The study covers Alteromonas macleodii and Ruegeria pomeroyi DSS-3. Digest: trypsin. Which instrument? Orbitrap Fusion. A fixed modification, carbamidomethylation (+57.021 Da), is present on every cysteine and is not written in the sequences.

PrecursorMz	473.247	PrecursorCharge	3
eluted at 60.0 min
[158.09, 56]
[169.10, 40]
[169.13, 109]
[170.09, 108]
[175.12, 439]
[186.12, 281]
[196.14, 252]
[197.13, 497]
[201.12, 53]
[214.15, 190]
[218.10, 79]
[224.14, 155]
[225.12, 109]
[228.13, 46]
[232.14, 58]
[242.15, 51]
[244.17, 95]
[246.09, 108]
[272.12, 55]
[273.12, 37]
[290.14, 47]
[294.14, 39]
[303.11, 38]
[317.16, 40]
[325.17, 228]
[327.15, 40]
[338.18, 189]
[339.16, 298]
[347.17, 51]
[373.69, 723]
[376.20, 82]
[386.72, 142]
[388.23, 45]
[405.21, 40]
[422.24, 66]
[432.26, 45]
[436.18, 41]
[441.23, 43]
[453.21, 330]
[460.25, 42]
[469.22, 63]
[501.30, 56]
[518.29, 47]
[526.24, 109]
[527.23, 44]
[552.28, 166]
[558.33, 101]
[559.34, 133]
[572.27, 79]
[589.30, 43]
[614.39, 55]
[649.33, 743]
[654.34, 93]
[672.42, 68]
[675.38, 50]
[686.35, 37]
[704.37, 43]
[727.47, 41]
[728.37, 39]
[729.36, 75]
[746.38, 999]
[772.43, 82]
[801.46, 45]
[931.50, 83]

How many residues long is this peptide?
Residues: 12.

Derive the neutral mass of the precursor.
Using (m/z − 1.00728) × 3, the mass is 1416.719 Da.

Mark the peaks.
158.09 [y1-NH3+], 169.13 [internal PV-CO], 175.12 [y1+], 186.12 [internal GK], 197.13 [internal PV], 214.15 [a2+], 218.10 [internal NM-CO], 224.14 [b2-H2O+], 225.12 [b2-NH3+], 228.13 [internal LN], 242.15 [b2+], 246.09 [internal NM], 273.12 [y2-NH3+], 290.14 [y2+], 303.11 [internal NMG], 317.16 [internal MGK], 325.17 [y5++], 338.18 [b3-H2O+], 339.16 [b3-NH3+], 373.69 [y6++], 376.20 [b7-H2O++], 436.18 [y3-NH3+], 453.21 [y3+], 469.22 [b4-H2O+], 526.24 [b5-H2O+], 552.28 [y4+], 572.27 [internal PPVYD], 649.33 [y5+], 654.34 [b6-H2O+], 728.37 [y6-H2O+], 729.36 [y6-NH3+], 746.38 [y6+], 931.50 [y8+]

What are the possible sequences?
  QLNMGKPPVYDR	0.99

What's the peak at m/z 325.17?
m/z 325.17 is due to y5++, that is, the last 5 residues (PVYDR), charge 2+.

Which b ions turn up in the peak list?
b2.

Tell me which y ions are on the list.
y1, y2, y3, y4, y5, y6 and y8.

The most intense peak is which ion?
The annotation at m/z 746.38 is y6+, which stands for the last 6 residues (PPVYDR), charge 1+.